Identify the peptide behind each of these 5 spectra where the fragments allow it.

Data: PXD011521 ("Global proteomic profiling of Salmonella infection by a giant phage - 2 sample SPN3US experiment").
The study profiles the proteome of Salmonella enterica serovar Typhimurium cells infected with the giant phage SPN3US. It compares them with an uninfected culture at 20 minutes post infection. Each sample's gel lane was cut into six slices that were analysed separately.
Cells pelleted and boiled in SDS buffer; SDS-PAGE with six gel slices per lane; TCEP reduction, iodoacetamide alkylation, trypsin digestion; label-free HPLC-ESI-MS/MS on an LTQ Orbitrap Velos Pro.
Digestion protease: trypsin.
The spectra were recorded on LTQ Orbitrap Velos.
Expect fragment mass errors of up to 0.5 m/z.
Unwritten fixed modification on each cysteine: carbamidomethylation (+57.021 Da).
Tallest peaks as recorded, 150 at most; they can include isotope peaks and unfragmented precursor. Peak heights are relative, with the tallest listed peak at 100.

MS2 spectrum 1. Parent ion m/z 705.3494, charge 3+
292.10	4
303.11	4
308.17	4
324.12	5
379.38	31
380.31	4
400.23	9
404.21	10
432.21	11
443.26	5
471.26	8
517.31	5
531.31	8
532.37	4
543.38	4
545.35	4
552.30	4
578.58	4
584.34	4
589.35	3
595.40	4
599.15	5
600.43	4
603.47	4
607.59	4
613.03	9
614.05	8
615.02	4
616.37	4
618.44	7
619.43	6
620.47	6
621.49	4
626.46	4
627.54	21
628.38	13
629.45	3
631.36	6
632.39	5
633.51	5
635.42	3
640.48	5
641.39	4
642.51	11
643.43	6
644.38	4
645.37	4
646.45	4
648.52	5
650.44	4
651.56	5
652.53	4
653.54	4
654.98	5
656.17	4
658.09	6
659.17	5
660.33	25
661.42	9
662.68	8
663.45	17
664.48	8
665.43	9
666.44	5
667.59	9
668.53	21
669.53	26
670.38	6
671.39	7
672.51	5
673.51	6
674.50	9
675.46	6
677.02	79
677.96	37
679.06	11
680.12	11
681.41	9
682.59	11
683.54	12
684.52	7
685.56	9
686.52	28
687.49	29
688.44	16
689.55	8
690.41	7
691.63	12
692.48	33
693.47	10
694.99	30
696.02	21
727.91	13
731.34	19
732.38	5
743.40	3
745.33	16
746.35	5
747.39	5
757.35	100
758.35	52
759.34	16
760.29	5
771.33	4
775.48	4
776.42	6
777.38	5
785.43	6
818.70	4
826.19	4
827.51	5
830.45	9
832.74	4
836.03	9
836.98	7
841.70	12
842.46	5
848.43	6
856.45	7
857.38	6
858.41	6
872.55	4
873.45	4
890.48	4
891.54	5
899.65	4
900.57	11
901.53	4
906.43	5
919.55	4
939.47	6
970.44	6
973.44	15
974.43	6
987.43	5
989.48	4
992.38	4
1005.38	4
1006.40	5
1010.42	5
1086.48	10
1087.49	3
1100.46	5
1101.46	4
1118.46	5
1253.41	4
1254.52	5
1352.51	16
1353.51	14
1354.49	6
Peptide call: AATAGAANSAALDAQVADIEQR
Probability: 0.90
Chemical formula: C86H144N28O34 | Mass error: -6.4 ppm | Matched intensity: 11% | Order not shown by the fragments: A1-A4, G5-A6, A7-Q15, Q21-R22
What each peak is:
303.11	y2 +QR
432.21	y3 +E
545.35	y4 +I
660.33	y5 +D
731.34	y6 +A
830.45	y7 +V
900.57	y18^2
443.26	b6
692.48	b16^2
727.91	b17^2 +A
683.54	b16-18^2
661.42	y5 13C
732.38	y6 13C

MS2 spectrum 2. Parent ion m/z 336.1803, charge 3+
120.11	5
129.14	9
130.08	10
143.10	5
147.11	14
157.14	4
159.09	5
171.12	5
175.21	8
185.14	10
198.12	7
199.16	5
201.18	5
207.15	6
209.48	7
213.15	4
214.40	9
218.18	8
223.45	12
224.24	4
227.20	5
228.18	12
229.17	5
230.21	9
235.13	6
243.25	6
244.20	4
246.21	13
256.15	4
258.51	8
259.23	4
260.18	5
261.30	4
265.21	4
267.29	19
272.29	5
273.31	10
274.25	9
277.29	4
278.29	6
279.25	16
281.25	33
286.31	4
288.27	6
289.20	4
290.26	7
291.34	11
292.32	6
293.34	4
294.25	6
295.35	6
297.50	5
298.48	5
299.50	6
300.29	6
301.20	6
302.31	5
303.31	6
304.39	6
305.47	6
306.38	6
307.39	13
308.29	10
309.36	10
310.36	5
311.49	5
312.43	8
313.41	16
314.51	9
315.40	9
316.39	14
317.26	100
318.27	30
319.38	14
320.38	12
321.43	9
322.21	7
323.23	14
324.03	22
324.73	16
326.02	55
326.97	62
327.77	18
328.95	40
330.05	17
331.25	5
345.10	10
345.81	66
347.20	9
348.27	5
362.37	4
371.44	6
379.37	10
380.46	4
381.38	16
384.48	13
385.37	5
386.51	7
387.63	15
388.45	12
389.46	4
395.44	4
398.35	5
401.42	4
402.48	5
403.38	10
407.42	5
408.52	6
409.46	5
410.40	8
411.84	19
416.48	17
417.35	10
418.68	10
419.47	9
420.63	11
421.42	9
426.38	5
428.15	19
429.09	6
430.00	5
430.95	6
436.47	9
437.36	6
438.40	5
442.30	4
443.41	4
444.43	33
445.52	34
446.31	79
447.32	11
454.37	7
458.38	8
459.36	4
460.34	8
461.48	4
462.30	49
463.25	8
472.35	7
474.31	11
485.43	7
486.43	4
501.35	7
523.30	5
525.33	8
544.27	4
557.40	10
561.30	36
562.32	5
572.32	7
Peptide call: IAYNVEAAR
Probability: 0.99
Chemical formula: C44H71N13O14 | Mass error: -5.2 ppm | Matched intensity: 26% | Order not shown by the fragments: I1-A2, Y3-N4
What each peak is:
175.21	y1 +R
246.21	y2 +A
317.26	y3 +A
446.31	y4 +E
273.31	y5^2 +V
411.84	y7^2 +YN
185.14	b2 +IA
462.30	b4 +YN
561.30	b5 +V
281.25	b5^2
345.81	b6^2 +E
381.38	b7^2 +A
463.25	b4 13C
562.32	b5 13C

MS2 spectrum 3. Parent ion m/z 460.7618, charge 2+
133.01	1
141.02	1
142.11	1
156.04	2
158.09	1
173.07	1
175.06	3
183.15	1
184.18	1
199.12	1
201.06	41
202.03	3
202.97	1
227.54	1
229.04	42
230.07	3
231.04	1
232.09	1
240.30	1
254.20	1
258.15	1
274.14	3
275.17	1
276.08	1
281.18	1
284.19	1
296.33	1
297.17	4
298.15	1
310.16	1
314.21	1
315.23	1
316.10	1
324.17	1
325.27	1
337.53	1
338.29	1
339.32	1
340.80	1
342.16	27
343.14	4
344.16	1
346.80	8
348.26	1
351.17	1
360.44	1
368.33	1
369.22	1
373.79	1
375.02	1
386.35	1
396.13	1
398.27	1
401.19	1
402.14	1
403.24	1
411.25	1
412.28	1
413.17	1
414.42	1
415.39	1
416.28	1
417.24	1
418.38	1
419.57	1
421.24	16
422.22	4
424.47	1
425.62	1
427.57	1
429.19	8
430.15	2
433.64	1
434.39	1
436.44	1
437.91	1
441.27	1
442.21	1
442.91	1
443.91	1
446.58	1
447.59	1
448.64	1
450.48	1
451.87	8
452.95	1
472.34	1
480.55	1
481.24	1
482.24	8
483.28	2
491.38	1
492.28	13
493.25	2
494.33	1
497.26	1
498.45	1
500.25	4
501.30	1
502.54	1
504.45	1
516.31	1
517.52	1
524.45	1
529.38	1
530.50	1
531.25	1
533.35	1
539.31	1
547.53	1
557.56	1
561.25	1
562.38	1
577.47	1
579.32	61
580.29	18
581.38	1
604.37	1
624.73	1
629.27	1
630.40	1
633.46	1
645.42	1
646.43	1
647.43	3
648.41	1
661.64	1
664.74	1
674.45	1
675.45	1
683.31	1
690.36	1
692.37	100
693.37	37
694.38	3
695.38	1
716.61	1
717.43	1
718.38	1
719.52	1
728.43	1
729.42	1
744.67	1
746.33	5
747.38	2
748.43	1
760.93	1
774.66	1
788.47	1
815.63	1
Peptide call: DIISAFVR
Probability: 0.50
Close rivals: DILSAFVR (0.50)
I/L variants: identical fragment masses.
What each peak is (best match):
175.06	y1 +R
274.14	y2 +V
421.24	y3 +F
492.28	y4 +A
579.32	y5 +S
692.37	y6 +I
346.80	y6^2
229.04	b2 +DI
342.16	b3 +I
429.19	b4 +S
500.25	b5 +A
647.43	b6 +F
746.33	b7 +V
482.24	b5-18
201.06	a2
451.87	parent-18^2
422.22	y3 13C
430.15	b4 13C
483.28	b5-18 13C
493.25	y4 13C
501.30	b5 13C
580.29	y5 13C
648.41	b6 13C
693.37	y6 13C
747.38	b7 13C

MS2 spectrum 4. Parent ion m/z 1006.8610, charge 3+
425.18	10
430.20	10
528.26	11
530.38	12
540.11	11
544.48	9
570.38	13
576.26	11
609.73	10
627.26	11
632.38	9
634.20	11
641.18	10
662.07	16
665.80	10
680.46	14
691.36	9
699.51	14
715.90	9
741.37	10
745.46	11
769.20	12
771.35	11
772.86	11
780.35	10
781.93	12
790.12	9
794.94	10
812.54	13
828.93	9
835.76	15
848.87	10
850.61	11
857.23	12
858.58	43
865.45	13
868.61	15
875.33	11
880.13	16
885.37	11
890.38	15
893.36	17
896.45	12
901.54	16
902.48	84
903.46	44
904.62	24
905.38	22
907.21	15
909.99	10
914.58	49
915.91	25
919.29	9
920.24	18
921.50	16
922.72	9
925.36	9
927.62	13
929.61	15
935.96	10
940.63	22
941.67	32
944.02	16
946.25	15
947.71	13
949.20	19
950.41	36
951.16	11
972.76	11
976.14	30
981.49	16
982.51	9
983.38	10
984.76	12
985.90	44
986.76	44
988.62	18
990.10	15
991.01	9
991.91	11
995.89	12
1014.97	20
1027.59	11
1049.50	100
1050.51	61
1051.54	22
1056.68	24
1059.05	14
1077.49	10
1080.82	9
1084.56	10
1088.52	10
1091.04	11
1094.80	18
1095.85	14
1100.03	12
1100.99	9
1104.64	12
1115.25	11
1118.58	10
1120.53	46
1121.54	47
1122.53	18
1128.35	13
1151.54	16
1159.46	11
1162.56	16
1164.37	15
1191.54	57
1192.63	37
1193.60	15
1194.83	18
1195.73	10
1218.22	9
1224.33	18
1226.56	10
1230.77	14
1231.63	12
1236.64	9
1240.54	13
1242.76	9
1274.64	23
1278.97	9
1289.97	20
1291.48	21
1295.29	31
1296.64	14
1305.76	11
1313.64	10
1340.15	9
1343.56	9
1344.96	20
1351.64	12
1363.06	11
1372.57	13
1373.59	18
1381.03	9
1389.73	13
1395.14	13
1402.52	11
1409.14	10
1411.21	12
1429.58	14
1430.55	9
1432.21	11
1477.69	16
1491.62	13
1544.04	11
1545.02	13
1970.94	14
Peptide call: TNLASVILQM[Oxidation]TALGLGDIAAFPFVEAPDK
Probability: 0.90
Chemical formula: C137H220N32O42S | Mass error: -5.7 ppm | Matched intensity: 27% | Order not shown by the fragments: T1-L8, Q9-T11, A12-I18, P22-V24, A26-K29
What each peak is:
430.20	y4
902.48	y8
1049.50	y9 +F
1120.53	y10 +A
1191.54	y11 +A
915.91	y18^2
812.54	b8
914.58	b18^2
950.41	b19^2 +A
985.90	b20^2 +A
1059.05	b21^2 +F
1230.77	b24^2 +PFV
1295.29	b25^2 +E
885.37	y8-17
903.46	y8 13C
1050.51	y9 13C
1192.63	y11 13C

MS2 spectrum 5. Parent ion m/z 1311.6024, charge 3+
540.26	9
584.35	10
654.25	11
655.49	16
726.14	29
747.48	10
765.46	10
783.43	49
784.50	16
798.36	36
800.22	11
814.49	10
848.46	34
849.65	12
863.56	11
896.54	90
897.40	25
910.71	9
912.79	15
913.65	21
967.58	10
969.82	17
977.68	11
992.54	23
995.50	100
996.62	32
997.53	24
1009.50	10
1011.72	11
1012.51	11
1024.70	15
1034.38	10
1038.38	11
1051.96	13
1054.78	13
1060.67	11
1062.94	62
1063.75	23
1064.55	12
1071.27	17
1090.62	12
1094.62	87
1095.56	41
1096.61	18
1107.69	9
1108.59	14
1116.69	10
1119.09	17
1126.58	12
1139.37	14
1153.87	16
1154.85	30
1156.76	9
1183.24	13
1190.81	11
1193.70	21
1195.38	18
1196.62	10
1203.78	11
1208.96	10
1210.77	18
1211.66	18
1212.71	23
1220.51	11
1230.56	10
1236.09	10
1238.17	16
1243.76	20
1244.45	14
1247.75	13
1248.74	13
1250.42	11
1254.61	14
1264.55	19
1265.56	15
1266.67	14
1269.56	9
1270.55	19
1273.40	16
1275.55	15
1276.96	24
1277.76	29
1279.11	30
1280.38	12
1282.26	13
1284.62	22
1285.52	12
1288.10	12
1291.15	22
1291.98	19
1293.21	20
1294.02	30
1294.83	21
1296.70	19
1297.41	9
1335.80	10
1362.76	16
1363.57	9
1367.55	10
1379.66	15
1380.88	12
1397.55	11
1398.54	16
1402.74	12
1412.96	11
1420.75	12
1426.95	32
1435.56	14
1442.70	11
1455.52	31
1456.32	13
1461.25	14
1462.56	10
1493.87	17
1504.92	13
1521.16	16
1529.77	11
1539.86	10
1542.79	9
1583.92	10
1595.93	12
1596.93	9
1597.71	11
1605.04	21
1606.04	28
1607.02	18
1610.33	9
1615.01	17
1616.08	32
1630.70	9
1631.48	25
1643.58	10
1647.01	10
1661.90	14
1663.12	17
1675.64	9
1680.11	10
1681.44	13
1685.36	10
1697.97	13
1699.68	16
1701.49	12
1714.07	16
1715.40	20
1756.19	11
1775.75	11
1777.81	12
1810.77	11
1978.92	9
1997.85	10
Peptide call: SVNSM[Oxidation]GLGMMGGGSLDDALGELETGSADAVVVLENDLHR
Probability: 0.70
Close rivals: SVNSMGLGM[Oxidation]MGGGSLDDALGELETGSADAVVVLENDLHR (0.15); SVNSMGLGMM[Oxidation]GGGSLDDALGELETGSADAVVVLENDLHR (0.05)
Same sequence; the site is what is uncertain.
What each peak is (best match):
540.26	y4
654.25	y5 +N
783.43	y6 +E
896.54	y7 +L
995.50	y8 +V
1094.62	y9 +V
1193.70	y10 +V
1379.66	y12 +DA
798.36	y15^2 +GSA
848.46	y16^2 +T
1034.38	y19^2 +ELE
1062.94	y20^2 +G
1119.09	y21^2 +L
1154.85	y22^2 +A
1398.54	y27^2
1426.95	y28^2 +G
1455.52	y29^2 +G
1615.01	y32^2 +GMM
1195.38	b13
1277.76	b27^2
1264.55	b14-18 or y11
784.50	y6 13C
897.40	y7 13C
996.62	y8 13C
1095.56	y9 13C